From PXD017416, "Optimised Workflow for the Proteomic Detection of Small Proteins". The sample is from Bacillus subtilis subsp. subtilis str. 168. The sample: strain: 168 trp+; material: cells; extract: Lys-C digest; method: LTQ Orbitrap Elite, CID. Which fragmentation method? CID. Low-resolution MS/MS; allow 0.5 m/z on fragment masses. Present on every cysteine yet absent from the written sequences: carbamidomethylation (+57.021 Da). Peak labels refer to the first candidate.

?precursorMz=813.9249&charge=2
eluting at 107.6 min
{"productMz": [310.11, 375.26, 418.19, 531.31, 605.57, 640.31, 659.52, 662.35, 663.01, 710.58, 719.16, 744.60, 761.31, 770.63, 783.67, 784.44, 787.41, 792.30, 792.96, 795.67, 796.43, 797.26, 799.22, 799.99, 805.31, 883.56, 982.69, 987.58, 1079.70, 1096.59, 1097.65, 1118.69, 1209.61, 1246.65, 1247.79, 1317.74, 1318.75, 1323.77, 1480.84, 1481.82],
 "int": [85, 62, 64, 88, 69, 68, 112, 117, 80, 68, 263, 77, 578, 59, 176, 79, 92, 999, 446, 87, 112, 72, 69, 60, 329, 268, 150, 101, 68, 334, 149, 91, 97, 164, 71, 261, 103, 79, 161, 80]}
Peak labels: y2 310.11, y5 640.31, y6 796.43, y7 883.56, y8 982.69, y9 1096.59, y10 1209.61, y10^2 605.57, y11 1323.77, y11^2 662.35, y12^2 719.16, b3 418.19, b4 531.31, b6 744.60, b8 987.58, b9 1118.69, b10 1246.65, b11 1317.74, b11^2 659.52, b12 1480.84, y9-NH3 1079.70, precursor-H2O^2 805.31, y6 isotope 797.26, y9 isotope 1097.65, b10 isotope 1247.79, b11 isotope 1318.75, b12 isotope 1481.82
Assignment: (carb)-FLNINVSRMQAYK 0.90
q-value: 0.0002 | Source protein: 3D-(3,5/4)-trihydroxycyclohexane-1,2-dione hydrolase (iolD, P42415) | Location: 325-337 | Organism: Bacillus subtilis | Precursor neutral mass: 1625.835 Da | Residues the ladder does not order: none